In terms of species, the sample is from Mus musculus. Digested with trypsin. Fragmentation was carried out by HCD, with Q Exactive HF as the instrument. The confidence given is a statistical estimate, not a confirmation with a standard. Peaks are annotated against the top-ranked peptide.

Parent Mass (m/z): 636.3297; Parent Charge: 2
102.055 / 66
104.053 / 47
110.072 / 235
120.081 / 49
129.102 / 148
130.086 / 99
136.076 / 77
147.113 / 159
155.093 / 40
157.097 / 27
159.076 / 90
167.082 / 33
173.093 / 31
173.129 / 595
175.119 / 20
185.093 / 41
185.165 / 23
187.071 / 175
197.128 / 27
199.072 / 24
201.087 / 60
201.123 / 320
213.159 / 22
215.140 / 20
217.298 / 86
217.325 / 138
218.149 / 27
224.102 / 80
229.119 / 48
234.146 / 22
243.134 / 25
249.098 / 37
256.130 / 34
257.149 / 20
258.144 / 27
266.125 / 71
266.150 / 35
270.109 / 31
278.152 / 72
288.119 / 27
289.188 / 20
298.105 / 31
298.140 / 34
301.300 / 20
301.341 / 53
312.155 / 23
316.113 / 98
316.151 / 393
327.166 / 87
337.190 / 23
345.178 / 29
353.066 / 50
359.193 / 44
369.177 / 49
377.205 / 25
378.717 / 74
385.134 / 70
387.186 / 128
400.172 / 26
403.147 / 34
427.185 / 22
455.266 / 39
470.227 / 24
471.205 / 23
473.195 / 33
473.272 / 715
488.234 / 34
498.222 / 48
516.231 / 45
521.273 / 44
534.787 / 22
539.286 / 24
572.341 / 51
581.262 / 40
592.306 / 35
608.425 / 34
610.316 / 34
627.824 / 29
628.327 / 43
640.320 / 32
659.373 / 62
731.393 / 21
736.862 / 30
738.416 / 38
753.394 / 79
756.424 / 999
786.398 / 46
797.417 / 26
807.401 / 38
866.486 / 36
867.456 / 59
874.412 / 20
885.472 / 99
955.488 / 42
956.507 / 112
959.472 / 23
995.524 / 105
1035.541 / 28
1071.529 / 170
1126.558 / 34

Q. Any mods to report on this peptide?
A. No, none to report.

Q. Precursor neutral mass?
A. Applying (m/z − 1.00728) × 2 yields 1270.645 Da.

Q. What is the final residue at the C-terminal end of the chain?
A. Residue: lysine (K).

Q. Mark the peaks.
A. imm E (102.055); y1-H2O (129.102); y1-NH3 (130.086); y1 (147.113); internal PS-CO (157.097); internal SA (159.076); internal PS-H2O (167.082); internal AE-CO (173.093); a2 (173.129); internal PS (185.093); internal DA (187.071); internal VP (197.128); internal AE (201.087); b2 (201.123); y2 (218.149); internal LD (229.119); internal PSA (256.130); y3 (289.188); internal DAE-H2O (298.105); b3-H2O (298.140); internal DAE (316.113); b3 (316.151); internal PSAA (327.166); y4-NH3 (359.193); b4-H2O (369.177); y8++ (378.717); b4 (387.186); y5-H2O (455.266); y5 (473.272); a5 (488.234); b5-H2O (498.222); b5 (516.231); internal PSVPSA (539.286); y6 (572.341); y7 (659.373); y8-H2O (738.416); y8 (756.424); y9-H2O (867.456); y9 (885.472); y10 (956.507); y11 (1071.529)

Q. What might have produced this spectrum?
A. {"SLDAEPSVPSAAK": "99%"}

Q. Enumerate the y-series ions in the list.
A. y1, y2, y3, y5, y6, y7, y8, y9, y10 and y11.

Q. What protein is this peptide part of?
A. Pogo transposable element with ZNF domain (Pogz, Q8BZH4), residues 407 to 419.